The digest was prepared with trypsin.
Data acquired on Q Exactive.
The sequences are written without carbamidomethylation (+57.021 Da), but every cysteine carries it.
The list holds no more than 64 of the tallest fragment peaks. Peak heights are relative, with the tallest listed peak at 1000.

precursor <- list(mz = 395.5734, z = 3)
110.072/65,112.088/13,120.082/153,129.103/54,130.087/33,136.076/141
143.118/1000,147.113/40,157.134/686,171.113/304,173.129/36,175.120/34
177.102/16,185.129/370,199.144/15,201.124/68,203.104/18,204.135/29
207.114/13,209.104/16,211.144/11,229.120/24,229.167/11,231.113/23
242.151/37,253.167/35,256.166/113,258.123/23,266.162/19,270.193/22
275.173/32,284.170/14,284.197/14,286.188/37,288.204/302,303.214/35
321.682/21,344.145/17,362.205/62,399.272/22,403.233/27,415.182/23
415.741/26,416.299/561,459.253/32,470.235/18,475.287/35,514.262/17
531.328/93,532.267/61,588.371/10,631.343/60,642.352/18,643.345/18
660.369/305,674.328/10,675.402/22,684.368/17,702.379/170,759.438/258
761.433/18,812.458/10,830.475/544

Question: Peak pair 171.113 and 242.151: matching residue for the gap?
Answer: The difference is 71.038, which corresponds to alanine (A), residue mass 71.037.

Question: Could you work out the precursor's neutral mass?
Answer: 1183.698 Da, found by subtracting 1.00728 from the m/z and multiplying the difference by 3.

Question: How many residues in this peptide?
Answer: Length: 11 residues.

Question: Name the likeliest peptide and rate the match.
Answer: AVAIAVEDIRK, secure

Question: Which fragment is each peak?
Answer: 143.118 is a2, 157.134 is internal-AI-28, 416.299 is y3, 830.475 is y7, 185.129 is internal-AI, 660.369 is y5, 171.113 is b2, 759.438 is y6, 256.166 is internal-AIA, 531.328 is y4, 129.103 is y1-18, 147.113 is y1, 286.188 is y2-17, 242.151 is b3, 303.214 is y2, 130.087 is y1-17, 415.741 is y7^2, 229.120 is internal-VE, 415.182 is internal-AVED, 399.272 is y3-17, 270.193 is internal-IR, 321.682 is y5-18^2, 642.352 is y5-18, 643.345 is y5-17, 344.145 is internal-VED, 514.262 is internal-EDIR, 284.197 is internal-VAI, 112.088 is Imm-R-17, 812.458 is y7-18
Probably mixed in: LSIISAGK/2 at m/z 394.75, with 201.124 is b2, 204.135 is y2, 275.173 is y3, 362.205 is y4, 475.287 is y5, 588.371 is y6, 675.402 is y7